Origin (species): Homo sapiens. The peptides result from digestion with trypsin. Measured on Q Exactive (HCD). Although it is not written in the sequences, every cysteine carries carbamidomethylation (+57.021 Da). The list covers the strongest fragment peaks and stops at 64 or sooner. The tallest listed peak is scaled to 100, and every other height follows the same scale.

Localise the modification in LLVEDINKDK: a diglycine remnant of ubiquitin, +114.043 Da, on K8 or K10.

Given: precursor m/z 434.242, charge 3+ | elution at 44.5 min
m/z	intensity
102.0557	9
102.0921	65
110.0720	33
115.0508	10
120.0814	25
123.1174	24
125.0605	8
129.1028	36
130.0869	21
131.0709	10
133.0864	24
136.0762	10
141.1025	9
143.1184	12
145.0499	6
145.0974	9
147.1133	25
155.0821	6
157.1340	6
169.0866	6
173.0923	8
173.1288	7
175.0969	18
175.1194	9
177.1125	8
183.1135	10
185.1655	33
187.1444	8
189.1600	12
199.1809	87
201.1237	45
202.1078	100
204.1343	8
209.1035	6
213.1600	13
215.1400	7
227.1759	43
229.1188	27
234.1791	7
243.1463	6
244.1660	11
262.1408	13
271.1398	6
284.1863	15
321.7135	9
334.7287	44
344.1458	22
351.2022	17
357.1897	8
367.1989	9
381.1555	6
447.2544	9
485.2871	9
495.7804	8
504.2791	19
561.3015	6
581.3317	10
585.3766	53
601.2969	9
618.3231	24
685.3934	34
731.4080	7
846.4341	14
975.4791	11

The modification lies on K8, hence LLVEDINK(+114.04)DK. Looking at y1 at 147.1133 and y2 at 262.1408, the match is with K8, not with K10.

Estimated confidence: 99%
Fragment annotation: 199.1809 (a2); 227.1759 (b2); 129.1028 (y1-H2O); 147.1133 (y1); 618.3231 (y4); 344.1458 (int(VED)); 130.0869 (y1-NH3); 504.2791 (y3); 846.4341 (y6); 262.1408 (y2); 975.4791 (y7); 102.0557 (Imm-E); 601.2969 (y4-NH3); 731.4080 (y5)